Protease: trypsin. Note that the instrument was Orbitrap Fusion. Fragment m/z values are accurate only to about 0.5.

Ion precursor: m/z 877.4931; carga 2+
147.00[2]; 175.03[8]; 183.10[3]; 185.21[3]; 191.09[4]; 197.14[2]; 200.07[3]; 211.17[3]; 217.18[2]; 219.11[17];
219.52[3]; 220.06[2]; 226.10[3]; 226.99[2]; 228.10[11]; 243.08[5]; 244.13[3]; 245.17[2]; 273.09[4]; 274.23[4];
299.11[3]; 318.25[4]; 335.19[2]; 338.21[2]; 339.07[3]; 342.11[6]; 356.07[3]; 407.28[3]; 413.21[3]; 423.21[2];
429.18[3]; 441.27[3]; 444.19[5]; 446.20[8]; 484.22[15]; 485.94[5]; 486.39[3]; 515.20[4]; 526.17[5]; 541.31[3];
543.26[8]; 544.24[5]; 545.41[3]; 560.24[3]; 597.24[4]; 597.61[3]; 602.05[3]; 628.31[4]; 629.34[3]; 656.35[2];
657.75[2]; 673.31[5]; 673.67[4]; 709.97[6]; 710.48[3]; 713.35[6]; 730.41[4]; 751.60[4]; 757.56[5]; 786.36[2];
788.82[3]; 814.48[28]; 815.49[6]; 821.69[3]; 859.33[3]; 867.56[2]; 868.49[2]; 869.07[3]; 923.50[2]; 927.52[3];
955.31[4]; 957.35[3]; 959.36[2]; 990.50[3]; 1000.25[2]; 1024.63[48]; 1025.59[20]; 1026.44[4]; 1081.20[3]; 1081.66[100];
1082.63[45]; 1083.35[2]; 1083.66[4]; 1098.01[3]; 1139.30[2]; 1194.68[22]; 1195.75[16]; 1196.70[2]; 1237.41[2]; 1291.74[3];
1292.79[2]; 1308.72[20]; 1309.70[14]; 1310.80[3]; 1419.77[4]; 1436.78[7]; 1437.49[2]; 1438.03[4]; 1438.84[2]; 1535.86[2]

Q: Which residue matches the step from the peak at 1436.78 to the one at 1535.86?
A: The separation is 99.08, consistent with valine (V) at residue mass 99.07.

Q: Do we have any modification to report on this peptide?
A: Yes, this peptide has carbamidomethylation on C11.

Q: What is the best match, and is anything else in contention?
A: FAVQNLGPLGC[+57.0215]LPIVR (99%)

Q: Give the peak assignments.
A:
- 175.03: y1
- 191.09: a2
- 219.11: b2
- 274.23: y2
- 318.25: b3
- 429.18: b4-NH3
- 446.20: b4
- 484.22: y4
- 541.31: y10(2+)
- 543.26: b5-NH3
- 560.24: b5
- 656.35: b6-NH3
- 673.31: b6
- 713.35: b7-NH3
- 730.41: b7
- 757.56: y6
- 814.48: y7
- 815.49: y7 M+1
- 923.50: b9-NH3
- 927.52: y8
- 1024.63: y9
- 1025.59: y9 M+1
- 1081.66: y10
- 1082.63: y10 M+1
- 1194.68: y11
- 1195.75: y11 M+1
- 1291.74: y12-NH3
- 1292.79: y12-NH3 M+1
- 1308.72: y12
- 1309.70: y12 M+1
- 1419.77: y13-NH3
- 1436.78: y13
- 1535.86: y14

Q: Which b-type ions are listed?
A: b2, b3, b4, b5, b6 and b7.

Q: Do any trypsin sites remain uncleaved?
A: There are none.

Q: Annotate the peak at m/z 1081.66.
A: The signal at m/z 1081.66 is annotated y10: the last 10 residues (GPLGCLPIVR), charge 1+.